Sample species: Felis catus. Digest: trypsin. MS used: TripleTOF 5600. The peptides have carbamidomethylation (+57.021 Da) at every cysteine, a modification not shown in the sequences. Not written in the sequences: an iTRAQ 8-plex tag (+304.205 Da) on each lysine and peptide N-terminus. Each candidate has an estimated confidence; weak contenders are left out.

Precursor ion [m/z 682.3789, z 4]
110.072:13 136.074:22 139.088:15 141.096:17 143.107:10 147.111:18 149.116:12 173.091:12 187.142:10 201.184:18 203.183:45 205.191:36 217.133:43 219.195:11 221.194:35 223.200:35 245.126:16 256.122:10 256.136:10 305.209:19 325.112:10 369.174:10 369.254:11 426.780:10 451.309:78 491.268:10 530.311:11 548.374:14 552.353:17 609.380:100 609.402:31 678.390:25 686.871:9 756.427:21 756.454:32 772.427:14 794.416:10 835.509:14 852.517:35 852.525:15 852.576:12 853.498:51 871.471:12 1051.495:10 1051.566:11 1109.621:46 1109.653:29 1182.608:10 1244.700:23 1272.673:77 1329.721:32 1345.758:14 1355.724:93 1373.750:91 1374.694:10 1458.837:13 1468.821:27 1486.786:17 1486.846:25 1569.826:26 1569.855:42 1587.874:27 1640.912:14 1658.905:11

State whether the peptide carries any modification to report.
No modification to report.

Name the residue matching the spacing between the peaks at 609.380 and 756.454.
The gap equals 147.074 and corresponds to phenylalanine (F), which has a residue mass of 147.068.

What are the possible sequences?
#1 KDAGEYTITATNPFGTK, probability 0.99

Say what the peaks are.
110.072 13 ?
136.074 22 imm(Y)
139.088 15 ?
141.096 17 ?
143.107 10 ?
147.111 18 ?
149.116 12 ?
173.091 12 internal TA
187.142 10 ?
201.184 18 ?
203.183 45 ?
205.191 36 ?
217.133 43 internal PF-28
219.195 11 ?
221.194 35 ?
223.200 35 ?
245.126 16 internal PF
256.122 10 ?
256.136 10 ?
305.209 19 intact tag
325.112 10 ?
369.174 10 ?
369.254 11 b1^2
426.780 10 b2^2
451.309 78 y1
491.268 10 ?
530.311 11 ?
548.374 14 ?
552.353 17 y2
609.380 100 y3
609.402 31 ?
678.390 25 ?
686.871 9 ?
756.427 21 ?
756.454 32 y4
772.427 14 ?
794.416 10 ?
835.509 14 b2-17
852.517 35 ?
852.525 15 b2
852.576 12 ?
853.498 51 y5
871.471 12 b11-18^2
1051.495 10 ?
1051.566 11 y7-17
1109.621 46 ?
1109.653 29 b5
1182.608 10 ?
1244.700 23 a6
1272.673 77 b6
1329.721 32 ?
1345.758 14 ?
1355.724 93 b7-18
1373.750 91 b7
1374.694 10 ?
1458.837 13 a8
1468.821 27 b8-18
1486.786 17 ?
1486.846 25 b8
1569.826 26 ?
1569.855 42 b9-18
1587.874 27 b9
1640.912 14 b10-18
1658.905 11 b10

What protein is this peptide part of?
Titin (TTN, A0ABI8A553), residues 22588 to 22604.